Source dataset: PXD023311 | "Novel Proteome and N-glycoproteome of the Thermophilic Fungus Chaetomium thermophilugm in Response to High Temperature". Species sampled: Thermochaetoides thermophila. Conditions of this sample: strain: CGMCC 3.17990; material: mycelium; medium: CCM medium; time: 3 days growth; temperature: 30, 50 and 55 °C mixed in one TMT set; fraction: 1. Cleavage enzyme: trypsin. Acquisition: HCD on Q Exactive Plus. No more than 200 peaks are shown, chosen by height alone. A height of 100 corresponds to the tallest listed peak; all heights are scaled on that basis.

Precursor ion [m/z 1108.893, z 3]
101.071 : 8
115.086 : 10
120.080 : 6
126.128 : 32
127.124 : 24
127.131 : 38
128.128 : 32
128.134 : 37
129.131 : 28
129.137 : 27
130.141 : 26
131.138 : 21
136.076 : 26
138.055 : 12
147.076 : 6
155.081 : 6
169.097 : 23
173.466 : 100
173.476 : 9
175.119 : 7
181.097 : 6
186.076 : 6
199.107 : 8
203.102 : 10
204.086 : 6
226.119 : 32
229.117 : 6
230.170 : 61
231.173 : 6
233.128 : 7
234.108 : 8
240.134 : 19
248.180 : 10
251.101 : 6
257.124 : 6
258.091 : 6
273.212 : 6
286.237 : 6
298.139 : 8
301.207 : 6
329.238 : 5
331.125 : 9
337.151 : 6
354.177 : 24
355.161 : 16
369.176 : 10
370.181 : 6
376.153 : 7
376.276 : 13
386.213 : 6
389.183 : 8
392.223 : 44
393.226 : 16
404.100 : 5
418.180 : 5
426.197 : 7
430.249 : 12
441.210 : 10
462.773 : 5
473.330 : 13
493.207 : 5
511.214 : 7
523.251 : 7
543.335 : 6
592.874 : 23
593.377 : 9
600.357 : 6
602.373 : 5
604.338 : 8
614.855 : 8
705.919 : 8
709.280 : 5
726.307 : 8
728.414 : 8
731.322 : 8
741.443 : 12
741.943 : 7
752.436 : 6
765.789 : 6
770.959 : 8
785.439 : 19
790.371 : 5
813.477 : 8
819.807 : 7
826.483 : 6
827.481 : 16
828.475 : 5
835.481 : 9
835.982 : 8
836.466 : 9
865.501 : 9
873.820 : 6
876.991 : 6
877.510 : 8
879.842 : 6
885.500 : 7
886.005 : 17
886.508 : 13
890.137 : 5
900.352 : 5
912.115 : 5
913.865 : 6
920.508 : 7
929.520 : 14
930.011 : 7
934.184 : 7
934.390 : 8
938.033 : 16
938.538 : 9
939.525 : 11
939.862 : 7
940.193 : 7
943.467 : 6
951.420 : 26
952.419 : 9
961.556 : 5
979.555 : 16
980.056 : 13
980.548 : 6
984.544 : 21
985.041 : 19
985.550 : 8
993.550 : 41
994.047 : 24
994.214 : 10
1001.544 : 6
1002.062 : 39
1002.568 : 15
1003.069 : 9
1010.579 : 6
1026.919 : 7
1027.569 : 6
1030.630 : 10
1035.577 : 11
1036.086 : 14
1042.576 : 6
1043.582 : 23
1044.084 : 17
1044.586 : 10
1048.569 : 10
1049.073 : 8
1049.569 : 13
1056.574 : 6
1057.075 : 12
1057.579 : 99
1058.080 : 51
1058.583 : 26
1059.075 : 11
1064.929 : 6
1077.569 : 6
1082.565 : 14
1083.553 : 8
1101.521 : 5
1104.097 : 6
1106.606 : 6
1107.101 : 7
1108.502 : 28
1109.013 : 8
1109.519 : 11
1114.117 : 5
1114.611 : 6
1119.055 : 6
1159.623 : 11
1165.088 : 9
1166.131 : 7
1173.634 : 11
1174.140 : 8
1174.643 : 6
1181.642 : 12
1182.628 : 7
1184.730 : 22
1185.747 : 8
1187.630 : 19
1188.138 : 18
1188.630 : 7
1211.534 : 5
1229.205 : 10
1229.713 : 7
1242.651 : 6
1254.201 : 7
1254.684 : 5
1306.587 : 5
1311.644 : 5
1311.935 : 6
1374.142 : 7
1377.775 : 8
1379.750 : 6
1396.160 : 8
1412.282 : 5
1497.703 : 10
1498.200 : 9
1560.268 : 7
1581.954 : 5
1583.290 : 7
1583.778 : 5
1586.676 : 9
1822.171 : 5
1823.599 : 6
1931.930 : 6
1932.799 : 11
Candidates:
  (tmt)-AELGQVK(tmt)PEASTTSQQPYPQQSYNSQ | 99%
PTMs: a TMT 6/10/11-plex tag on the N-terminus and a TMT 6/10/11-plex tag on K7
Share of listed intensity explained: 45%
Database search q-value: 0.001
Source protein: MARVEL domain-containing protein (CTHT_0037710, G0S864)
Protein positions: 161-186
Protein's organism: Chaetomium thermophilum
Matched peaks:
101.071,immonium Q
126.128,reporter ion
127.124,reporter ion
127.131,reporter ion
128.128,reporter ion
128.134,reporter ion
129.131,reporter ion
129.137,reporter ion
130.141,reporter ion
131.138,reporter ion
136.076,immonium Y
147.076,y_1
230.170,tag ion
231.173,tag ion M+1
234.108,y_2
273.212,a_1
298.139,int(PEA)
301.207,b_1
331.125,y_3-NH3
354.177,int(QQP)
389.183,int(QPY)
430.249,b_2
441.210,int(SQQP)
493.207,y_4-H2O
511.214,y_4
543.335,b_3
592.874,b_7 2+
593.377,b_7 2+ M+1
600.357,b_4
705.919,b_9 2+
709.280,y_6-NH3
726.307,y_6
728.414,b_5
741.443,b_10 2+
741.943,b_10 2+ M+1
826.483,b_12-H2O 2+
827.481,b_6
835.481,b_12 2+
835.982,b_12 2+ M+1
876.991,b_13-H2O 2+
886.005,b_13 2+
886.508,b_13 2+ M+1
920.508,b_14-H2O 2+
929.520,b_14 2+
934.390,y_8-NH3
951.420,y_8
952.419,y_8 M+1
984.544,b_15-H2O 2+
985.041,b_15-H2O 2+ M+1
985.550,b_15-H2O 2+ M+2
993.550,b_15 2+
994.047,b_15 2+ M+1
1048.569,b_16-H2O 2+
1049.073,b_16-H2O 2+ M+1
1049.569,b_16-H2O 2+ M+2
1057.579,b_16 2+
1058.080,b_16 2+ M+1
1058.583,b_16 2+ M+2
1184.730,b_7
1187.630,b_18 2+
1188.138,b_18 2+ M+1
1188.630,b_18 2+ M+2
1211.534,y_10